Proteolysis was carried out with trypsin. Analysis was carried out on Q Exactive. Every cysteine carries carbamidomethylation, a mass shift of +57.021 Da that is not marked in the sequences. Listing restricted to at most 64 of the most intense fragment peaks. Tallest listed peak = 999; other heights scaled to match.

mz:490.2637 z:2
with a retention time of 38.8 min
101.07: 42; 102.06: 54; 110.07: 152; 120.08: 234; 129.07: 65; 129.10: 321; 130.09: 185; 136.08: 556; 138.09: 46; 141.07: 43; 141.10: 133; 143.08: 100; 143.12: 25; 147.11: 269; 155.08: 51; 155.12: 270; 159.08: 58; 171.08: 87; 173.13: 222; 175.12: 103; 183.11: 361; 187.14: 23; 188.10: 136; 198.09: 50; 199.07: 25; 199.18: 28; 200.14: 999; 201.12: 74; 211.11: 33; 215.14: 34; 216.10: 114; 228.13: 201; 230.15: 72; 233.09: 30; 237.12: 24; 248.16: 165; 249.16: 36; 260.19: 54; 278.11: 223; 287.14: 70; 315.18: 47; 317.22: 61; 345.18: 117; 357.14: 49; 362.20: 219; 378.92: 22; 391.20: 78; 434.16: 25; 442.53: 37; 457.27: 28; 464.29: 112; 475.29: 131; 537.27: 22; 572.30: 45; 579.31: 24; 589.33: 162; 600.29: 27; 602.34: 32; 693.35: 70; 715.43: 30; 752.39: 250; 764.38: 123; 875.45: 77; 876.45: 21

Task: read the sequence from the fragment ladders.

A precursor at m/z 490.2637 with charge 2+ means a neutral mass of 978.513 Da.

y series (read from the C-terminus; start 19.018, water plus a proton):
y1 147.11: +128.09 = K
y2 248.16: +101.05 = T
y3 362.20: +114.04 = N
y4 475.29: +113.09 = L/I
y5 589.33: +114.04 = N
y6 752.39: +163.06 = Y
Spacing between the final y ion and MH+: 227.13 = tentatively A + R, or L/I + N, or Q + V, order unknown

b series (read from the N-terminus; start 1.007, a proton):
b2 228.13: +227.12 = tentatively A + R, or L/I + N, or Q + V, order unknown
b3 391.20: +163.07 = Y

These steps get as far as {227.12}YNLNTK, leaving the gaps open. L stands for leucine or isoleucine, which have the same mass.

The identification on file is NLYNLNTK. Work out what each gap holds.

NL weighs 227.127, for the gap of 227.12.
Whole peptide: calculated 978.513 Da, measured 978.513.

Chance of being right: 99%
Assignments:
129.10: y1-H2O
130.09: y1-NH3
136.08: imm Y
147.11: y1
188.10: int NT-CO
198.09: int NT-H2O
200.14: a2
211.11: b2-NH3
216.10: int NT
228.13: b2
230.15: y2-H2O
248.16: y2
278.11: int YN
345.18: y3-NH3
362.20: y3
391.20: b3
457.27: y4-H2O
475.29: y4
572.30: y5-NH3
589.33: y5
752.39: y6